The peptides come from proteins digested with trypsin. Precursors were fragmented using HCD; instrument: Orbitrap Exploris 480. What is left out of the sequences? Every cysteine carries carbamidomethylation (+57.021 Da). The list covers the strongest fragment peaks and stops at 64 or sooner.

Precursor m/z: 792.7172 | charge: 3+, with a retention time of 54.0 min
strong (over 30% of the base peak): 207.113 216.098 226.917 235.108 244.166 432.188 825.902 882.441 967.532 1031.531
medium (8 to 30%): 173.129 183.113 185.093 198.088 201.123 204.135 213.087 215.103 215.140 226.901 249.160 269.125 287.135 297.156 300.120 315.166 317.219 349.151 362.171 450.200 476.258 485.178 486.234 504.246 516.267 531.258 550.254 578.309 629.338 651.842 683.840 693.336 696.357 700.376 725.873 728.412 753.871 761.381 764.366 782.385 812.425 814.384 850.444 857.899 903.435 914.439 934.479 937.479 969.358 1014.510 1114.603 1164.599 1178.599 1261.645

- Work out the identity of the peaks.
  578.309 = y4 | 693.336 = y5 +D | 764.366 = y6 +A | 934.479 = y8 +GI | 1031.531 = y9 +P | 516.267 = y9 2+ | 814.384 = y15 2+ | 857.899 = y16 2+ +S | 914.439 = y17 2+ +L | 235.108 = b2 +YA | 349.151 = b3 +N | 450.200 = b4 +T | 629.338 = y5-CH4SO | 700.376 = y6-CH4SO | 967.532 = y9-CH4SO | 1261.645 = y11-CH4SO | 782.385 = y15-CH4SO 2+ | 825.902 = y16-CH4SO 2+ | 882.441 = y17-CH4SO 2+ | 432.188 = b4-H2O | 531.258 = b5-H2O | 207.113 = a2 | 269.125 = internal ANT-H2O | 287.135 = internal ANT | 297.156 = internal NTV-H2O | 315.166 = internal NTV

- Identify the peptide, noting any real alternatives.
  YANTVLSGGSTMYPGIADRM(+15.99)QK [near certain]

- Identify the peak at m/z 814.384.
  The ion observed at m/z 814.384 is y15 2+. It represents the last 15 residues (GGSTMYPGIADRMQK), charge 2+.

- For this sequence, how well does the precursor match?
  Against the calculated m/z of 792.7156, the error is +2.0 ppm.